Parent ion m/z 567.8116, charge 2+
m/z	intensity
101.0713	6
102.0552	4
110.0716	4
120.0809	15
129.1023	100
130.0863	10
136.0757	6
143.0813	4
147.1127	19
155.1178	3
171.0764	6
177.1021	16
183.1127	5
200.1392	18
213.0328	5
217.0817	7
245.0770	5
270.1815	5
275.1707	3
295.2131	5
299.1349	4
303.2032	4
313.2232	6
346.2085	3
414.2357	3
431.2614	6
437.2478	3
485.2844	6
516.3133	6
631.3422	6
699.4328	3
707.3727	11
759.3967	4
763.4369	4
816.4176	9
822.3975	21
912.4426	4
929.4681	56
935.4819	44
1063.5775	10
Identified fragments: 101.0713 is immonium Q, 102.0552 is immonium E, 120.0809 is immonium F, 129.1023 is y1-H2O+, 130.0863 is y1-NH3+, 147.1127 is y1+, 183.1127 is b2-NH3+, 200.1392 is b2+, 295.2131 is b3-H2O+, 303.2032 is y3+, 313.2232 is b3+, 414.2357 is y4-NH3+, 431.2614 is y4+, 707.3727 is y6+, 822.3975 is y7+, 935.4819 is y8+, 1063.5775 is y9+
Candidate: AKLDFEQGVK
ID confidence: 99%
Could also be: none in contention
Mods: none
Elemental formula: C51H83N13O16
Monoisotopic mass: 1133.6081 Da
Error: +0.5 ppm
Backbone bonds with an ion: 7 of 9
Precursor neutral mass: 1133.609 Da
Stretches of unproven order: F5-E6, G8-V9

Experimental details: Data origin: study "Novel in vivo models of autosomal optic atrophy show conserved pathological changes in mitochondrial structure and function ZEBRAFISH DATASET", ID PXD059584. The material is from Danio rerio. The digesting enzyme was trypsin. The mass spectrometer used for acquisition was Q Exactive. Fragment peaks have been charge-reduced to 1+ wherever their charge could be determined.